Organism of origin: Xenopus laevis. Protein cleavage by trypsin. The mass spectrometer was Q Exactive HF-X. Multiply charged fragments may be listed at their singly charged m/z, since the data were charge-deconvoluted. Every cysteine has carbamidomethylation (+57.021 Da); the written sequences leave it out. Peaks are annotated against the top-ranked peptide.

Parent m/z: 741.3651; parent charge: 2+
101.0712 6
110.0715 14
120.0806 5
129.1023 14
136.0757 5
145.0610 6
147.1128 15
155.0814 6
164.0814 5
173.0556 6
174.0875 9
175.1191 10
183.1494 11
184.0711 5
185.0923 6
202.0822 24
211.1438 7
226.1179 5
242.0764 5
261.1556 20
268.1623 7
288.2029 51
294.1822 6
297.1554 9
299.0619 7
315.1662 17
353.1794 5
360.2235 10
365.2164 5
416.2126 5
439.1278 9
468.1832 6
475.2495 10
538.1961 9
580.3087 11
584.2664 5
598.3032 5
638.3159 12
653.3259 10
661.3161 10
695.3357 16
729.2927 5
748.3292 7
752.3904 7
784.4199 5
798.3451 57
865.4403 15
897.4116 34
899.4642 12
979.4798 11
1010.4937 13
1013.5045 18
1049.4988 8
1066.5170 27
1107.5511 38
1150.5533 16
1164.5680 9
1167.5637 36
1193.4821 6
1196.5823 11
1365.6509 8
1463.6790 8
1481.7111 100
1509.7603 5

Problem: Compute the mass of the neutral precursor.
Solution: Subtract 1.00728 from the m/z and multiply the result by 2: 1480.716 Da.

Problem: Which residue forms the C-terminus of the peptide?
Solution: Lysine [K].

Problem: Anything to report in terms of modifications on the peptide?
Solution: No reportable modification.

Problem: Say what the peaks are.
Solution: {"Imm-Q": 101.0712, "Imm-F": 120.0806, "y(1)-H2O": 129.1023, "y(1)": 147.1128, "a(2)": 174.0875, "b(2)-H2O": 184.0711, "b(2)": 202.0822, "y(2)": 294.1822, "b(3)-H2O": 297.1554, "b(3)": 315.1662, "y(3)": 365.2164, "b(4)": 416.2126, "y(5)": 580.3087, "y(6)": 695.3357, "y(8)": 865.4403, "y(9)": 979.4798, "y(10)-NH3": 1049.4988, "y(10)": 1066.5170, "y(11)": 1167.5637}

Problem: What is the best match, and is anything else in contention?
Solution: NSLTSNGIDSQAFK (prob. 0.99)

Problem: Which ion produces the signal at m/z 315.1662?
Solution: m/z 315.1662 is b(3): the first 3 residues (NSL), charge 1+.

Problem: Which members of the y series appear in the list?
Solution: y1, y2, y3, y5, y6, y8, y9, y10 and y11.

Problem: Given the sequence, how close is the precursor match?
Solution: Error -0.1 ppm vs. calculated m/z 741.3652.